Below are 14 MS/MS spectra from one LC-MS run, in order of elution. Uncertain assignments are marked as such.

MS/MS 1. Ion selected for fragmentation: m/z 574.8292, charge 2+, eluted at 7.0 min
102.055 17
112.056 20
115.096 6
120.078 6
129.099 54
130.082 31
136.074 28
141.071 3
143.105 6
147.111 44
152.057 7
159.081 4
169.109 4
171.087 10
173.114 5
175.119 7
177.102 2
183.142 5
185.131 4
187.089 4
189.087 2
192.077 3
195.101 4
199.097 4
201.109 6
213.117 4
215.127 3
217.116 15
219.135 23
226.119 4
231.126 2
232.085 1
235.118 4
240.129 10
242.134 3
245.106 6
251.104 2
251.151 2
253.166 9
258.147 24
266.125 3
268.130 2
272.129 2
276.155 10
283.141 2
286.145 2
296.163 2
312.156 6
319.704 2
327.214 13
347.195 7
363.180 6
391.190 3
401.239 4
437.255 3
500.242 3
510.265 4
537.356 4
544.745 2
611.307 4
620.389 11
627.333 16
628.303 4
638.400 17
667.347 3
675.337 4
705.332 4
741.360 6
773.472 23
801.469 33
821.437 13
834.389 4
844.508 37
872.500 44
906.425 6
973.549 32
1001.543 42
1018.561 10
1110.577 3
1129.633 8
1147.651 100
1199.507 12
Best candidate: LGRPLTYAEK with an M+1 precursor
Conf.: 99%
Interpreted peaks: 147.11: y1 | 276.16: y2 | 347.20: y3 | 510.27: y4 | 611.31: y5 | 821.44: y7 | 327.21: b3 | 537.36: b5 | 638.40: b6 | 319.70: b6++ | 801.47: b7 | 401.24: b7++ | 872.50: b8 | 1001.54: b9 | 258.15: y2-H2O | 620.39: b6-H2O | 773.47: a7 | 844.51: a8 | 973.55: a9 | 1147.65: precursor | 675.34: PLTYAE internal | 102.06: imm E | 136.07: imm Y

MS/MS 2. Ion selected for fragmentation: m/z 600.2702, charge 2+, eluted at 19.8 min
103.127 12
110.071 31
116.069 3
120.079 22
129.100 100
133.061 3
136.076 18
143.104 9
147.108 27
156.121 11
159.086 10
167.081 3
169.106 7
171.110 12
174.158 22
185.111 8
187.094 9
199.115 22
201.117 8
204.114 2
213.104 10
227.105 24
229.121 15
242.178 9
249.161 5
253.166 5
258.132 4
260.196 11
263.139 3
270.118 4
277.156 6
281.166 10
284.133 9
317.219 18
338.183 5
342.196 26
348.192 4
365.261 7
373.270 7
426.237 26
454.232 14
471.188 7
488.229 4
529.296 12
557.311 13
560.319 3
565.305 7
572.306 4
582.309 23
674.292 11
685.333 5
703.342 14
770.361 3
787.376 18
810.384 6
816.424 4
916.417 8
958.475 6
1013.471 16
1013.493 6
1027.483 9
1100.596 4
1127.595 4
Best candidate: ADPELGEFHAN
Conf.: 90%
Interpreted peaks: 133.06: y1 | 488.23: y4 | 674.29: y6 | 787.38: y7 | 916.42: y8 | 1013.47: y9 | 110.07: imm H | 120.08: imm F

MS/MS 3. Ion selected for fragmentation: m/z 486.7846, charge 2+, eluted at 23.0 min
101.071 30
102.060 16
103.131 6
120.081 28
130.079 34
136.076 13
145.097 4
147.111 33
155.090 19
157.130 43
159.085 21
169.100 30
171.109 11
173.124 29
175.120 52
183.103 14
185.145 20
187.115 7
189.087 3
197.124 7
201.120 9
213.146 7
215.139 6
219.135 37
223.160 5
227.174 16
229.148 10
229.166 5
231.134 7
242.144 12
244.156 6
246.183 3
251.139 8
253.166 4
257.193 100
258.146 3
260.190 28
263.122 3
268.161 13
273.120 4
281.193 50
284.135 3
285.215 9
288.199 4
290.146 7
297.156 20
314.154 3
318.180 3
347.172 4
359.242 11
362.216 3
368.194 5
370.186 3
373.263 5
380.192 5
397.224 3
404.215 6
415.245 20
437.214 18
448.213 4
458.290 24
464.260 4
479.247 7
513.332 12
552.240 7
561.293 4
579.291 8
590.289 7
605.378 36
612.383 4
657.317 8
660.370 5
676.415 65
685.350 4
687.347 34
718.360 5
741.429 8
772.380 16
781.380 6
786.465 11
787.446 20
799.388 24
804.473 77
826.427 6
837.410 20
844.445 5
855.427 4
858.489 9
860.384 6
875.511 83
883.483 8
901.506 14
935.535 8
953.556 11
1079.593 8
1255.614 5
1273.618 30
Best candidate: PAQAFVALR
Conf.: 99%
Interpreted peaks: 175.12: y1 | 288.20: y2 | 359.24: y3 | 605.38: y5 | 676.42: y6 | 804.47: y7 | 875.51: y8 | 169.10: b2 | 297.16: b3 | 368.19: b4 | 787.45: y7-NH3 | 858.49: y8-NH3 | 318.18: AFV internal | 347.17: QAF internal | 101.07: imm Q | 120.08: imm F

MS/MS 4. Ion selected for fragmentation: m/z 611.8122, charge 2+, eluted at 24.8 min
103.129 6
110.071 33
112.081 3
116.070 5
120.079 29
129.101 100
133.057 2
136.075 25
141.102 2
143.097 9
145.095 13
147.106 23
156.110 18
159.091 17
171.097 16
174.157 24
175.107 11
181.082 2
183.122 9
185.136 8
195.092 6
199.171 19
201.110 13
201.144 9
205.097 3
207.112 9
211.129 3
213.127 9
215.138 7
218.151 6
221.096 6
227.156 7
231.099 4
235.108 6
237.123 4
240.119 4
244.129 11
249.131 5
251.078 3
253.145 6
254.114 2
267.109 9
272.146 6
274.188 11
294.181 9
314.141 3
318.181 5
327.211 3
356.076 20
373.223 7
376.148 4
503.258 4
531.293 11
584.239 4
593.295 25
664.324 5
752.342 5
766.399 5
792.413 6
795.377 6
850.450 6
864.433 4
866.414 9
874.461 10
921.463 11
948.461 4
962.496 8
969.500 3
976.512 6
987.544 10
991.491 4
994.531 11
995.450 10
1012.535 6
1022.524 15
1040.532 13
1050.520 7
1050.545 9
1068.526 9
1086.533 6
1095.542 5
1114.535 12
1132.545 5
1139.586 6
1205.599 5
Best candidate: LIEAMAPYDAK with an M+1 precursor
Conf.: 90%
Interpreted peaks: 218.15: y2 | 593.30: y5 | 664.32: y6 | 795.38: y7 | 866.41: y8 | 995.45: y9 | 136.08: imm Y

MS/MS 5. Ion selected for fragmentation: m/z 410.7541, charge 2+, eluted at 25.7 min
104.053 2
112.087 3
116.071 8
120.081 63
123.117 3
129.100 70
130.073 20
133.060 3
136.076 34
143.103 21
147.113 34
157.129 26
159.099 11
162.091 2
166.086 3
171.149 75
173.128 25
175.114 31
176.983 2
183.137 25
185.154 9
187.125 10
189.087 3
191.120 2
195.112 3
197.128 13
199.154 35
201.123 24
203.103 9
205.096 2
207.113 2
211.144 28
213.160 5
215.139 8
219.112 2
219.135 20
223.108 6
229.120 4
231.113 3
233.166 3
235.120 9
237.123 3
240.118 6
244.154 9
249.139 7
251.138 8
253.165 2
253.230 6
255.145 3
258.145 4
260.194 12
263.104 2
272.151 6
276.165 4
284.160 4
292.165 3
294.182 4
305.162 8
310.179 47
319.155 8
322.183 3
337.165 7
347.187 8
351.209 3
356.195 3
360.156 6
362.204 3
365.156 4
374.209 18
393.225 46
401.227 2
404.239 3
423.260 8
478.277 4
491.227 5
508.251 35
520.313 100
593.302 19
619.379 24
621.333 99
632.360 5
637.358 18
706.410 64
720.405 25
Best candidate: ISVPLYK with an M+1 precursor
Conf.: 99%
Interpreted peaks: 147.11: y1 | 310.18: y2 | 423.26: y3 | 520.31: y4 | 619.38: y5 | 706.41: y6 | 201.12: b2 | 292.17: y2-H2O | 173.13: a2 | 284.16: SVP internal | 374.21: PLY internal | 136.08: imm Y

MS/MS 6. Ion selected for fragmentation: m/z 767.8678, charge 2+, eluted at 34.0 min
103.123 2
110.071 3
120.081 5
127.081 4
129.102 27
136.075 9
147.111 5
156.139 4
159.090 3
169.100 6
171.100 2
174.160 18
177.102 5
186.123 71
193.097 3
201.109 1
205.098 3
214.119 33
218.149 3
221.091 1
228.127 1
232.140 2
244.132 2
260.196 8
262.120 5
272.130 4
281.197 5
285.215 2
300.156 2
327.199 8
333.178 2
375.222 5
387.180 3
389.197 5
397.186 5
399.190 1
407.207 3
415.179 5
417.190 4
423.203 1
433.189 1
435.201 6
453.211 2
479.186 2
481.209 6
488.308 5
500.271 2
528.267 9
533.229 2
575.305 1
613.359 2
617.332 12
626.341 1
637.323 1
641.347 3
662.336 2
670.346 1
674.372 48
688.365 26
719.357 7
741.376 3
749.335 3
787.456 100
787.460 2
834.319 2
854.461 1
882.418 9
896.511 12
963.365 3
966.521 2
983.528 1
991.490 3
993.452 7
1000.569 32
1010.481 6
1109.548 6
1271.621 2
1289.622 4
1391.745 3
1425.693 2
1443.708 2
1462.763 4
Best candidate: GFGYVQYGSIEDAK with an M+1 precursor
Conf.: 90%
Interpreted peaks: 147.11: y1 | 218.15: y2 | 333.18: y3 | 575.31: y5 | 662.34: y6 | 719.36: y7 | 882.42: y8 | 1010.48: y9 | 1109.55: y10 | 205.10: b2 | 262.12: b3 | 129.10: y1-H2O | 993.45: y9-NH3 | 177.10: a2 | 120.08: imm F | 136.08: imm Y

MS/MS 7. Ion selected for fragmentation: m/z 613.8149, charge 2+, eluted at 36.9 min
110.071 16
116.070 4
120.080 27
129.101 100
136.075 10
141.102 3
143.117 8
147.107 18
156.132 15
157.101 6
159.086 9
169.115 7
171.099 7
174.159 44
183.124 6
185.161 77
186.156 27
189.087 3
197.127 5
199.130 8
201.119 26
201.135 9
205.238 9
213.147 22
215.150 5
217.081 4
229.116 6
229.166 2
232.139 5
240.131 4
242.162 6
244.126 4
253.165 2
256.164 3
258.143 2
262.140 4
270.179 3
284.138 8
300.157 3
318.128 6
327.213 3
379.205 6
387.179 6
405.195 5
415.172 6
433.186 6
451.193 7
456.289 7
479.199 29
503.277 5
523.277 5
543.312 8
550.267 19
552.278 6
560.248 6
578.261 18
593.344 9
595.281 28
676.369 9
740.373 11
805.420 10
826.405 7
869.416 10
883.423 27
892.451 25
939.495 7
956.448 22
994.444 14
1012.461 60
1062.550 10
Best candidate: VGLSEM[Oxidation]ITFGR with an M+1 precursor
Conf.: 70%
Also possible: something unlisted [30%]
Interpreted peaks: 232.14: y2 | 379.21: y3 | 593.34: y5 | 740.37: y6 | 869.42: y7 | 956.45: y8 | 270.18: b3 | 805.42: y7-CH4SO | 892.45: y8-CH4SO | 1062.55: y10-CH4SO | 129.10: a2 | 240.13: GLS-H2O internal | 258.14: GLS internal | 120.08: imm F

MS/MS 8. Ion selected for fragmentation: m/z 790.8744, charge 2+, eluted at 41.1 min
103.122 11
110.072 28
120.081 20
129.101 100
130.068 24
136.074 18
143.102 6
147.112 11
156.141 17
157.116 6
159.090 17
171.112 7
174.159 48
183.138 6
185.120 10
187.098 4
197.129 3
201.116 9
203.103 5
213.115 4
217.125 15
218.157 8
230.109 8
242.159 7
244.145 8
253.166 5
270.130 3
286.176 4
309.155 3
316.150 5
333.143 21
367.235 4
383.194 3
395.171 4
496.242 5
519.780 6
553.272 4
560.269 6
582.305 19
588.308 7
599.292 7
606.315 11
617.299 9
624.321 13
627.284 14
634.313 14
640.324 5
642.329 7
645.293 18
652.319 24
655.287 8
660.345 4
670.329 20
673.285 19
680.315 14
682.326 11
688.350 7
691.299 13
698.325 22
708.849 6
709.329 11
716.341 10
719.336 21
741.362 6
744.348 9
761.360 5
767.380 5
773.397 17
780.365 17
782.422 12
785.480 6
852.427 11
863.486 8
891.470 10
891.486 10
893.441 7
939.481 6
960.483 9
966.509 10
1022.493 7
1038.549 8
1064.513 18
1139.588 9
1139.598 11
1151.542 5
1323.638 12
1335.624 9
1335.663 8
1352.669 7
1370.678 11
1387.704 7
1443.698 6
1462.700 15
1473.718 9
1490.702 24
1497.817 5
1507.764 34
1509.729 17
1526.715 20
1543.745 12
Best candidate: MISPEEIAGMSESAK with an M+1 precursor
Conf.: 90%
Interpreted peaks: 147.11: y1 | 218.16: y2 | 709.33: y7 | 780.37: y8 | 893.44: y9 | 1022.49: y10 | 1151.54: y11 | 1335.62: y13 | 716.34: y14-NH3++

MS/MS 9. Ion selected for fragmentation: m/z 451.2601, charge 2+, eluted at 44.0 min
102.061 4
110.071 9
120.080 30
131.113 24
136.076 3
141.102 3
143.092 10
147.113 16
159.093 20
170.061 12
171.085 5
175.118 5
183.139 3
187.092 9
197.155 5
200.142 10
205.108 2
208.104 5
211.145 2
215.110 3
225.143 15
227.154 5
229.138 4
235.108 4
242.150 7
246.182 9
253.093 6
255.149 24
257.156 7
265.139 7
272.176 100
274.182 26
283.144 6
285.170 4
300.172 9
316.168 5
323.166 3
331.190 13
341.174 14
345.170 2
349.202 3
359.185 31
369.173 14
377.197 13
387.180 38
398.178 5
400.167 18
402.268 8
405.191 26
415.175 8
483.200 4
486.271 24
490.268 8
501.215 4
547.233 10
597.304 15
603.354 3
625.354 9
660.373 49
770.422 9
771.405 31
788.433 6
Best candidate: LQGLN[Ammonia-loss]FVK
Conf.: 70%
Also possible: something unlisted [30%]
Interpreted peaks: 147.11: y1 | 246.18: y2 | 490.27: y4 | 603.35: y5 | 660.37: y6 | 788.43: y7 | 242.15: b2 | 771.41: y7-NH3 | 120.08: imm F

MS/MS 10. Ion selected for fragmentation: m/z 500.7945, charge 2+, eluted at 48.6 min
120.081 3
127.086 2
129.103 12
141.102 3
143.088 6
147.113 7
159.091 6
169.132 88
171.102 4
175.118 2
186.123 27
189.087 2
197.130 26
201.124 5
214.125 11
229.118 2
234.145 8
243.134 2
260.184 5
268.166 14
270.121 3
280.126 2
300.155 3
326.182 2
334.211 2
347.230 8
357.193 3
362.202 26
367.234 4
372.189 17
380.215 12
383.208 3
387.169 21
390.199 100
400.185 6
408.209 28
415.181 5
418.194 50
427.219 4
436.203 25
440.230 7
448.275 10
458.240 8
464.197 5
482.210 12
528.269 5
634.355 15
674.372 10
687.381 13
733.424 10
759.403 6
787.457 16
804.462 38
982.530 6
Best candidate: [Delta:H(2)C(2)]-AVAVWTLSK
Conf.: 80%
Also possible: something unlisted [20%]
Interpreted peaks: 147.11: y1 | 234.15: y2 | 347.23: y3 | 448.28: y4 | 634.36: y5 | 733.42: y6 | 804.46: y7 | 197.13: b2 | 268.17: b3 | 367.23: b4 | 129.10: y1-H2O | 169.13: a2 | 357.19: AVW internal | 458.24: AVWT internal | 159.09: imm W

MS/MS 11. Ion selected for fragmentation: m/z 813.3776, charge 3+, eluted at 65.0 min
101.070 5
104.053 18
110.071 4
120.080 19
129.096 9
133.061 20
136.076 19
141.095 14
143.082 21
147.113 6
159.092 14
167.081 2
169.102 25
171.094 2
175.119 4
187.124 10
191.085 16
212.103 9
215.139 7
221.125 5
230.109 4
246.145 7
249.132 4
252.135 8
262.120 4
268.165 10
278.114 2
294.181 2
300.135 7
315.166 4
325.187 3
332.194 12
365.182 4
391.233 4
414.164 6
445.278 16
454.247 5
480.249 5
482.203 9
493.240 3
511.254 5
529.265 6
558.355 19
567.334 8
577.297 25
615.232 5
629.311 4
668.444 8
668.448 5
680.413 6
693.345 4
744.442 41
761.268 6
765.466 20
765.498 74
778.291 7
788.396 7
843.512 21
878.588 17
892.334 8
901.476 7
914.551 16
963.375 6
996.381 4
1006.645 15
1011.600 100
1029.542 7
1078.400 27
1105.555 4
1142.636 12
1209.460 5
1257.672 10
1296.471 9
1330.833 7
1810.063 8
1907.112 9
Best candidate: SMPSDNSGGYNADMPAVWLLNAK
Conf.: 99%
Interpreted peaks: 147.11: y1 | 332.19: y3 | 445.28: y4 | 558.36: y5 | 744.44: y6 | 843.51: y7 | 914.55: y8 | 1011.60: y9 | 1142.64: y10 | 1257.67: y11 | 996.38: b10 | 1296.47: b13 | 315.17: y3-NH3 | 191.09: a2 | 268.17: PAV internal | 278.11: GGY internal | 414.16: PSDN internal | 454.25: PAVW internal | 567.33: PAVWL internal | 680.41: PAVWLL internal | 104.05: imm M | 136.08: imm Y | 159.09: imm W

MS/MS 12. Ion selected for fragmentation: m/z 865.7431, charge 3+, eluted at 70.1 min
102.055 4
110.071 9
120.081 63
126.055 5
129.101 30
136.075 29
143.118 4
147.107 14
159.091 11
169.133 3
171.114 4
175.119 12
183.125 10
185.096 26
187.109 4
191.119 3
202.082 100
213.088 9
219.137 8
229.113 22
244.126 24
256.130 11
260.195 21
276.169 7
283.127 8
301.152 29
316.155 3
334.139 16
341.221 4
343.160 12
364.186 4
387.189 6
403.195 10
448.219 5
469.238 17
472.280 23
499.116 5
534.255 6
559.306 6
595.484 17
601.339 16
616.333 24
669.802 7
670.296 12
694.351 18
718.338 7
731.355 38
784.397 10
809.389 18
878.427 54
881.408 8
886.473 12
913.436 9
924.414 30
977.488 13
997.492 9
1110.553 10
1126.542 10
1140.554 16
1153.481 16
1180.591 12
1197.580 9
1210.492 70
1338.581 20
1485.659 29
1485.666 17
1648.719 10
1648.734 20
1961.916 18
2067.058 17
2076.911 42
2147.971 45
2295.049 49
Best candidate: SNVFADLSLYFKGNN[Deamidated]DDNEYLR
Conf.: 55%
Also possible: SNVFADLSLYFKGN[Deamidated]NDDNEYLR [45%]
The site of the modification is ambiguous.
Interpreted peaks (top candidate): 175.12: y1 | 694.35: y5 | 809.39: y6 | 924.41: y7 | 1153.48: y9 | 1210.49: y10 | 1338.58: y11 | 669.80: y11++ | 1485.66: y12 | 1648.72: y13 | 881.41: y14++ | 1961.92: y16 | 2076.91: y17 | 2147.97: y18 | 2295.05: y19 | 1197.58: y20++ | 202.08: b2 | 301.15: b3 | 448.22: b4 | 1110.55: b10 | 276.17: FK internal | 334.14: FAD internal | 364.19: SLY internal | 387.19: ADLS internal | 102.06: imm E | 120.08: imm F | 136.08: imm Y

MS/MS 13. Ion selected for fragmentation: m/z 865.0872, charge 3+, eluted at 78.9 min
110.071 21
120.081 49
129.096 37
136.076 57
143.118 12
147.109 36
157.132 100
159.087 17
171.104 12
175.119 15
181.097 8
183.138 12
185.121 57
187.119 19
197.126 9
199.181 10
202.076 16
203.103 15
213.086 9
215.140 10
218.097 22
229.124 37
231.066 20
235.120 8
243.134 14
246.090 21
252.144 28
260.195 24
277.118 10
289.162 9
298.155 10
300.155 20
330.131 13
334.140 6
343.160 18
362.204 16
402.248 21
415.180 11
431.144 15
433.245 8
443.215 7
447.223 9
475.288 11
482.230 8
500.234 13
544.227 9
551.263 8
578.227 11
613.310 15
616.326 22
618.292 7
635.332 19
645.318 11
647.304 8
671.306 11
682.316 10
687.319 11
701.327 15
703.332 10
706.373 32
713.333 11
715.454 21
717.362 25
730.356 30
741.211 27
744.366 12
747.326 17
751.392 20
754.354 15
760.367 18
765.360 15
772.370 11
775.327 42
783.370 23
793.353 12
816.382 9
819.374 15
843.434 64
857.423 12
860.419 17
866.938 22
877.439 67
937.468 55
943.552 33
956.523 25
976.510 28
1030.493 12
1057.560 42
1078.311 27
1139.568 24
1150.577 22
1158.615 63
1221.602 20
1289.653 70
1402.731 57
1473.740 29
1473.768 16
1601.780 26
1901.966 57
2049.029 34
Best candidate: ALDDEFGIEEALMTTIHATTASQK with an M+1 precursor
Conf.: 99%
Interpreted peaks: 362.20: y3 | 433.25: y4 | 635.33: y6 | 706.37: y7 | 843.43: y8 | 956.52: y9 | 1057.56: y10 | 1158.62: y11 | 1289.65: y12 | 645.32: y12++ | 1402.73: y13 | 1473.77: y14 | 1901.97: y18 | 2049.03: y19 | 300.16: b3 | 415.18: b4 | 544.23: b5 | 857.42: y16-H2O++ | 157.13: a2 | 330.13: EEA internal | 334.14: EFG internal | 443.22: IEEA internal | 447.22: EFGI internal | 110.07: imm H | 120.08: imm F

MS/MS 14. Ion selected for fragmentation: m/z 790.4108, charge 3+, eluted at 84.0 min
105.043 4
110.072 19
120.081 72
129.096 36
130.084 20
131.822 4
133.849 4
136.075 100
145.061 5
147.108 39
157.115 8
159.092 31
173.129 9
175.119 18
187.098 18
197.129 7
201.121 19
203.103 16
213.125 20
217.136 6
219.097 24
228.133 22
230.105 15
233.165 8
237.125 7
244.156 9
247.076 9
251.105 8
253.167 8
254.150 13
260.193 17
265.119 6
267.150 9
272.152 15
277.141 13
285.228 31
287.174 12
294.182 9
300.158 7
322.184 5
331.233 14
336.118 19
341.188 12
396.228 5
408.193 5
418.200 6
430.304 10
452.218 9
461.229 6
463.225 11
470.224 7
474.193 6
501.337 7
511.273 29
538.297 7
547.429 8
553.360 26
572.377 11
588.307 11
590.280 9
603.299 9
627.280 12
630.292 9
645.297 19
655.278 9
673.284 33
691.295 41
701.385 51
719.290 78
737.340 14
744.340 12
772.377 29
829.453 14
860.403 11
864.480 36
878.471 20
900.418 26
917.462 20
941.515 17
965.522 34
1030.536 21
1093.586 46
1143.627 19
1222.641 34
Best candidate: GITTNIGDYLVEGATYEAAVALK
Conf.: 90%
Interpreted peaks: 260.19: y2 | 331.23: y3 | 430.30: y4 | 501.34: y5 | 572.38: y6 | 864.48: y8 | 965.52: y9 | 1093.59: y11 | 1222.64: y12 | 772.38: b8 | 130.08: y1-NH3 | 538.30: y11-H2O++ | 603.30: y12-NH3++ | 254.15: b3-H2O | 470.22: b5-NH3 | 1030.54: b10-H2O | 336.12: GDY internal | 136.08: imm Y

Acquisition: The proteins were cleaved with trypsin.